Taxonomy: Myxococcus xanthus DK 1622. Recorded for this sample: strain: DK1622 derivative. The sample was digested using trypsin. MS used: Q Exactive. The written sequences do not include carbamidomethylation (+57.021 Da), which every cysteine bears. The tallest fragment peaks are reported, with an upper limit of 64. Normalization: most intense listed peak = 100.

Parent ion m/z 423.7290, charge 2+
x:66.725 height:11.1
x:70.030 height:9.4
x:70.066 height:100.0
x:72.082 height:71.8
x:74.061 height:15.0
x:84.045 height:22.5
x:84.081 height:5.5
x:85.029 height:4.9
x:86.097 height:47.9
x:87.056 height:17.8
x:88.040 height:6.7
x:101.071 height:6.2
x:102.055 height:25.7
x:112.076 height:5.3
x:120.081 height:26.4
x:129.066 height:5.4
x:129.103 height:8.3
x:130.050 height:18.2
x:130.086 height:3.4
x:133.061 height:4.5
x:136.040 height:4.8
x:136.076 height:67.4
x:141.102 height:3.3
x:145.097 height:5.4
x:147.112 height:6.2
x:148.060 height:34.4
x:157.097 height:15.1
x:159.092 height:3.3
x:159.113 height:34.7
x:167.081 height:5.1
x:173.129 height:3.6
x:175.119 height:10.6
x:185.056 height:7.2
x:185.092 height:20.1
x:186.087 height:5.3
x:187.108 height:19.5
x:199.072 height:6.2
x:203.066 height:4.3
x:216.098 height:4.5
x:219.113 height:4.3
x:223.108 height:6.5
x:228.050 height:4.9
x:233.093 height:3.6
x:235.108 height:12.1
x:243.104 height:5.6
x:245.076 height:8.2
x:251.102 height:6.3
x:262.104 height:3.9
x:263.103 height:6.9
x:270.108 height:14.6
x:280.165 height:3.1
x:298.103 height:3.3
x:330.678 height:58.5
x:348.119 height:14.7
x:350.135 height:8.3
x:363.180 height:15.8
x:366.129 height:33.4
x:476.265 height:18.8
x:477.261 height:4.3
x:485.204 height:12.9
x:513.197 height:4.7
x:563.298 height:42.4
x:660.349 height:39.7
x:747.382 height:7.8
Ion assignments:
175.119 → y1
363.180 → y3
476.265 → y4
563.298 → y5
660.349 → y6
330.678 → y6(2+)
747.382 → y7
187.108 → b2
159.113 → a2
157.097 → internal SP-CO
167.081 → internal SP-H2O
185.092 → internal SP
70.066 → Imm-P
72.082 → Imm-V
86.097 → Imm-L/I
Leading candidate: VSPSLGMR
Reliability: confident, 99%
PTMs: none
Intensity explained: 50%
Cleavages seen: 6 of 7
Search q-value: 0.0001
Source protein: Organic solvent tolerance protein (MXAN_2708, Q1D8U8)
Location: 544-551
Organism: Myxococcus xanthus
Precursor neutral mass: 845.443 Da
Order taken from the database: G6-M7